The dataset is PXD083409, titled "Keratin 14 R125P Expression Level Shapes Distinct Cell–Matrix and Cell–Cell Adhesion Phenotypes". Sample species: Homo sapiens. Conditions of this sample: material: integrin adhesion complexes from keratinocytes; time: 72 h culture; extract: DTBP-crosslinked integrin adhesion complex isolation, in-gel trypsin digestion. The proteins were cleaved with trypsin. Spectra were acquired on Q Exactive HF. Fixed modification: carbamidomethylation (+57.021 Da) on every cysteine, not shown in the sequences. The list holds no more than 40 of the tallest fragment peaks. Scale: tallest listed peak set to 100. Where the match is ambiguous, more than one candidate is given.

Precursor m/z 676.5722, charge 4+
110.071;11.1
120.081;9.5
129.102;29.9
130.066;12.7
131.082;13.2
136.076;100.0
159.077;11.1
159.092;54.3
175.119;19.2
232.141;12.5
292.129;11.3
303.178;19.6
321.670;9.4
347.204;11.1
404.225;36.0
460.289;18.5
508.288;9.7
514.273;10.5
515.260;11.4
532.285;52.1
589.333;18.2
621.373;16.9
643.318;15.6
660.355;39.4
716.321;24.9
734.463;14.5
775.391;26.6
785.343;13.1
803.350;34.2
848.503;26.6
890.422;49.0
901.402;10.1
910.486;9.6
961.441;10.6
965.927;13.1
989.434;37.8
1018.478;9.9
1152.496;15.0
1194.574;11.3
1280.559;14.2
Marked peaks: [(175.119, "y1 +R"), (232.141, "y2 +G"), (303.178, "y3 +A"), (404.225, "y4 +T"), (532.285, "y5 +Q"), (1194.574, "y10"), (716.321, "b6"), (803.350, "b7 +S"), (989.434, "b8 +W"), (1152.496, "b9 +Y"), (1280.559, "b10 +Q"), (901.402, "b14++"), (965.927, "b15++ +E"), (514.273, "y5-H2O"), (515.260, "y5-NH3"), (643.318, "y6-NH3"), (321.670, "y6-H2O++"), (785.343, "b7-H2O"), (961.441, "a8"), (292.129, "int YQ"), (136.076, "immonium Y"), (159.092, "immonium W")]
Leading candidate: (ac)-SRTEAESWYQTKYEELQQTAGR
Probability correct: 75%
Neutral mass: 2702.260 Da